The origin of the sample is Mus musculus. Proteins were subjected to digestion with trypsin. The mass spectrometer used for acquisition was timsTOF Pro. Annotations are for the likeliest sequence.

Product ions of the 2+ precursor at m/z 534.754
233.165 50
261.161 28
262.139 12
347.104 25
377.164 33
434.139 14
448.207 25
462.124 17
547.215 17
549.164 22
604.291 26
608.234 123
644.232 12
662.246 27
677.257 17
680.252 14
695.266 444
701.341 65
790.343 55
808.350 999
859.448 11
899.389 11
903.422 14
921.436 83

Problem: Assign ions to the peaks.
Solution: {"233.165": "a2+", "261.161": "b2+", "262.139": "y2+", "347.104": "int. C[+57.0215]AD", "377.164": "y3+", "448.207": "y4+", "608.234": "y5+", "677.257": "y6-H2O+", "695.266": "y6+", "790.343": "y7-H2O+", "808.350": "y7+", "903.422": "y8-H2O+", "921.436": "y8+"}

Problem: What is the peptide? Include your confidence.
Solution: FILSC[+57.0215]ADDK [0.99]

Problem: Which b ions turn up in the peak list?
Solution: b2.

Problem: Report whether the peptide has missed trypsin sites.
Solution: The peptide contains none.